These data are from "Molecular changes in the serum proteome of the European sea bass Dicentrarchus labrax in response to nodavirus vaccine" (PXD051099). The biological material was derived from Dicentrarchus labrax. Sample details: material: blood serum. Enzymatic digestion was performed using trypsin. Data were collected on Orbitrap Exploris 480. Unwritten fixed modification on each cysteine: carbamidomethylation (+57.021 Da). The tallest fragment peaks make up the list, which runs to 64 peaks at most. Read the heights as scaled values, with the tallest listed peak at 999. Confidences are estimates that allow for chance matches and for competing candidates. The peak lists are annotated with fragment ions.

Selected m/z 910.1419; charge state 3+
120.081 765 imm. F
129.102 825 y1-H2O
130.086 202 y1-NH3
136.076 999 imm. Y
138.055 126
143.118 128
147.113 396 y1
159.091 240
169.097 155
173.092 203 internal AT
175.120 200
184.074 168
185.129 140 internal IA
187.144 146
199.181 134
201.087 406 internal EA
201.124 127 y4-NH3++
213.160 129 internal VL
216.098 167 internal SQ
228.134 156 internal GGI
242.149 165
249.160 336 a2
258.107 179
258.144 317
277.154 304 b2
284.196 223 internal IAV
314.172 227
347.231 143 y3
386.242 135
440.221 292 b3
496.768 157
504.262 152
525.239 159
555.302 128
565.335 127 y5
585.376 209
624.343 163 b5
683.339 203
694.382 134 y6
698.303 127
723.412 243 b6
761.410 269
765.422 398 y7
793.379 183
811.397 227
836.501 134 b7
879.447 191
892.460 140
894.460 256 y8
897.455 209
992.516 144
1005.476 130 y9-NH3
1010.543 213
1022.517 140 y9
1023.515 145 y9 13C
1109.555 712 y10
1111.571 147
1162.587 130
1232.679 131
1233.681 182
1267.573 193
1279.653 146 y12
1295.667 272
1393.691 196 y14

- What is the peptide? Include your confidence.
  YLYIAVLLQEEGGGISQEAEFATVK [very strong]
Another precursor seems to contribute: CPPAVIGTTLVEQVFNEDPMFKPAA, charge 3, m/z 911.12; its peaks: y3 258.144, y4 386.242, y7 761.410, b9 897.455, b10 1010.543